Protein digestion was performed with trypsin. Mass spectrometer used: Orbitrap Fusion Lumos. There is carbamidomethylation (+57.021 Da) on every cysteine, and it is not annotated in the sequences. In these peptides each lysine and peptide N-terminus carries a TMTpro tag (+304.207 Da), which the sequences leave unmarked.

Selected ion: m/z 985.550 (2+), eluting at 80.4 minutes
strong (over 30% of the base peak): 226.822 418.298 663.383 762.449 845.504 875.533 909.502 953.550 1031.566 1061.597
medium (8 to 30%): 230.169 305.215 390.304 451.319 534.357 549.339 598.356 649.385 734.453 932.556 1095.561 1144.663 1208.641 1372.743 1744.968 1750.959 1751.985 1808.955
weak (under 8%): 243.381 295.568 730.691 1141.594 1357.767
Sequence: IMNVLGEPVDM[Oxidation]K
Est. probability: 0.99
Alternative assignments: nothing close
Matched intensity: 77% | Bond coverage: 9 of 11 | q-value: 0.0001 | Neutral mass: 1969.085 Da | Residues whose order the peaks leave open: P8-D10
Peak annotations: 451.319 is y1, 598.356 is y2, 909.502 is y5, 1095.561 is y7, 1208.641 is y8, 418.298 is b1, 549.339 is b2, 663.383 is b3, 762.449 is b4, 875.533 is b5, 932.556 is b6, 1061.597 is b7, 1372.743 is b10, 534.357 is y2-CH4SO, 649.385 is y3-CH4SO, 845.504 is y5-CH4SO, 1031.566 is y7-CH4SO, 1357.767 is y10-CH4SO, 390.304 is a1, 734.453 is a4, 953.550 is p-CH4SO(2+), 305.215 is tag ion